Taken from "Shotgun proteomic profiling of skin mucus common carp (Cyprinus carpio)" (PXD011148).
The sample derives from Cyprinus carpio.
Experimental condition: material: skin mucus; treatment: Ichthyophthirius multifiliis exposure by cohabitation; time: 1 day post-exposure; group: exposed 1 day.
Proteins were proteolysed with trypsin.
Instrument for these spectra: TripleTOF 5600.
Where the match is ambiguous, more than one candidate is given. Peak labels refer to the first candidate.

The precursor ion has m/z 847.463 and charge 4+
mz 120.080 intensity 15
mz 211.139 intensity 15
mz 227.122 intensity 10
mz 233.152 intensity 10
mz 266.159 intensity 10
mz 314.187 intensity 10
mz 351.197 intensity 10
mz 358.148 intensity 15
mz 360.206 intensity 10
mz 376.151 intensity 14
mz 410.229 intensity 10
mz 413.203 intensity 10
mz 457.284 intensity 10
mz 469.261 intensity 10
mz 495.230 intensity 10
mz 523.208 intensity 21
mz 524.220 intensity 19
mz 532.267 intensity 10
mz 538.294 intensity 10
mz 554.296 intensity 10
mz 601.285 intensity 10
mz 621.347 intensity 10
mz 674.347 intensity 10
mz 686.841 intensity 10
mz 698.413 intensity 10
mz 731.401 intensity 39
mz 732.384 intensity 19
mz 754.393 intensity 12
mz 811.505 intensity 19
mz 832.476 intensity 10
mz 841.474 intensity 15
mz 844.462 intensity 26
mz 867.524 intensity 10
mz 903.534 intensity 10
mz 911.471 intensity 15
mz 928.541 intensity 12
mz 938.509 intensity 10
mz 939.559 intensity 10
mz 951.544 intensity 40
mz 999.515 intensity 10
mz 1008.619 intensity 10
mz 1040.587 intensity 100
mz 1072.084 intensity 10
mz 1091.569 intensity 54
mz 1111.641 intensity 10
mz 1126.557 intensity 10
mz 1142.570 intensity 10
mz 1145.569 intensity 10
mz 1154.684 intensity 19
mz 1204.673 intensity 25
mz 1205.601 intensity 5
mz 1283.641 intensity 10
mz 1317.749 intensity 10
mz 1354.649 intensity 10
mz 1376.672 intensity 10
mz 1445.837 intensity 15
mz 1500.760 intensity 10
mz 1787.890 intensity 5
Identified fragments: y7 = 841.474 | y9 = 1091.569 | y10 = 1204.673 | y11 = 1317.749 | y12 = 1445.837 | y16 2+ = 951.544 | b5 = 554.296 | b13 2+ = 686.841 | b13-H2O = 1354.649 | SPLD internal = 413.203 | imm. F = 120.080
Interpretation: DPVNKVTIASMDTIPLFVQLLYSPLDNVKR
Posterior probability: 0.90
Theoretical neutral mass: 3385.8319 Da
Explained intensity: 24%
Bonds covered: 8 of 29
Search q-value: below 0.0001
Neutral mass: 3385.823 Da
Order taken from the database: D1-K5, V6-T13, P15-V18, Y22-S23, P24-R30